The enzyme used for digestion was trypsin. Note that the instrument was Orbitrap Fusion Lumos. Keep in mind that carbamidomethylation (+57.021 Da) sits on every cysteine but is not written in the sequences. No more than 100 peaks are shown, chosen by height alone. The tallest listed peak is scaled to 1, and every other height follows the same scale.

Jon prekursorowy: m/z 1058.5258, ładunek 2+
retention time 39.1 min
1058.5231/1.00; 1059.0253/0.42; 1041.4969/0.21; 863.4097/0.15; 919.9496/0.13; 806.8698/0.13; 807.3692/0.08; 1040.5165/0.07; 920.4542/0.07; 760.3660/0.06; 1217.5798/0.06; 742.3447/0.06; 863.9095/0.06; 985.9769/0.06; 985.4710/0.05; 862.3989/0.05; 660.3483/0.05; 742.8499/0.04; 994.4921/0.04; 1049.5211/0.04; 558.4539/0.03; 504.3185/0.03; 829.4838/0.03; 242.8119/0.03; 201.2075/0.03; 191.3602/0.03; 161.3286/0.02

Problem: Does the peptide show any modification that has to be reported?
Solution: No, none to report.

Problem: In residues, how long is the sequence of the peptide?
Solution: Number of residues: 17.

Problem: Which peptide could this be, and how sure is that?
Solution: {"KRPYDSDNLQHEELLMK": "high"}

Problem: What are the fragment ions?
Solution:
- y4, 504.3185
- b5, 660.3483
- b12^2, 742.3447
- b12^2+i, 742.8499
- b13^2, 806.8698
- b13^2+i, 807.3692
- b7, 862.3989
- b14^2, 863.4097
- b14^2+i, 863.9095
- b15^2, 919.9496
- b15^2+i, 920.4542
- b16^2, 985.4710
- b16^2+i, 985.9769
- precursor-H2O^2, 1049.5211
- precursor^2, 1058.5231
- precursor^2+i, 1059.0253
- b10, 1217.5798

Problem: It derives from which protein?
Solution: ELMO domain-containing protein 2 (ELMOD2, Q8IZ81), residues 117 to 133.

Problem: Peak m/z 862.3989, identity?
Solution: The identity of the m/z 862.3989 peak is b7: the first 7 residues (KRPYDSD), charge 1+.